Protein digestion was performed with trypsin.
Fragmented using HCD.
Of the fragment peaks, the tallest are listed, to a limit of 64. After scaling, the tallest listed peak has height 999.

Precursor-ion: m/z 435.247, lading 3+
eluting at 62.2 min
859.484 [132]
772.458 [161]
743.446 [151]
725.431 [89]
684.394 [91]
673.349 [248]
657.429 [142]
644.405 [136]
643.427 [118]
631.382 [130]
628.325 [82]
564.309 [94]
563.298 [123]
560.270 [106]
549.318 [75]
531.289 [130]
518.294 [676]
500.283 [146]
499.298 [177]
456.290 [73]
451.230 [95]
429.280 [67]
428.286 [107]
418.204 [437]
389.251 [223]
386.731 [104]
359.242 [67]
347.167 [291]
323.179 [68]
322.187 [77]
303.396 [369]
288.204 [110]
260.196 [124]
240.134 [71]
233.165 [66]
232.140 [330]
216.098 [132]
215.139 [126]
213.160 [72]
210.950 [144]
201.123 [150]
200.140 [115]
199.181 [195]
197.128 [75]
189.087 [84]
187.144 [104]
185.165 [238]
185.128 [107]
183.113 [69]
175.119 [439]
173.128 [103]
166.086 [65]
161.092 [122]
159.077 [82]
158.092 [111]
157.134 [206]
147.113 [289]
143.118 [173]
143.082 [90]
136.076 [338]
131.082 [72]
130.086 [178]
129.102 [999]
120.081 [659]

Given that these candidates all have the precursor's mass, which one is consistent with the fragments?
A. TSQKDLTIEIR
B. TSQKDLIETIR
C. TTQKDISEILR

B (TSQKDLIETIR). Match counts for b and y ions: 7 for A, 9 for B and 2 for C.

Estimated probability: 99%
Assignments:
175.12 y_1
288.20 y_2
389.25 y_3
518.29 y_4
631.38 y_5
859.48 y_7
189.09 b_2
560.27 b_5
673.35 b_6
158.09 y_1-NH3
500.28 y_4-H2O
549.32 y_9-H2O^2
161.09 a_2